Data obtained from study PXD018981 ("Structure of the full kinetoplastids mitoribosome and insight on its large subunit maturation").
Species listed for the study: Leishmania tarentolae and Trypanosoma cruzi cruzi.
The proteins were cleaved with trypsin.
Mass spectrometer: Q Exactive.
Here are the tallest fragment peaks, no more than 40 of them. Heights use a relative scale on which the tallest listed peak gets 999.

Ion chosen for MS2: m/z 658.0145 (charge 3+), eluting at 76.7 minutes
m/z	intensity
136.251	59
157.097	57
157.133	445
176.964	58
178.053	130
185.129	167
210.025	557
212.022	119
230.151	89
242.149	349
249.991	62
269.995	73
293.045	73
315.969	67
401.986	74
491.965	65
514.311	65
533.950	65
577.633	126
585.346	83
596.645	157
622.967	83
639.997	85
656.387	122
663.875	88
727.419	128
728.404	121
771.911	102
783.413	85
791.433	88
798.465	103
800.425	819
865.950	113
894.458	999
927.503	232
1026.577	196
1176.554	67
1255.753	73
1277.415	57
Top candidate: ALGMGSEATKVEAAAAKNPR (0.99)
Modified residues: none
Molecular formula: C82H142N26O28S
Assigned peaks: 514.31 = y4, 585.35 = y5, 656.39 = y6, 727.42 = y7, 798.47 = y8, 927.50 = y9, 1026.58 = y10, 663.88 = y13++, 728.40 = y14++, 771.91 = y15++, 800.43 = y16++, 865.95 = y17++, 577.63 = y17+++, 894.46 = y18++, 596.65 = y18+++, 185.13 = b2, 242.15 = b3, 791.43 = y16-H2O++, 157.13 = a2, 230.15 = int(TK)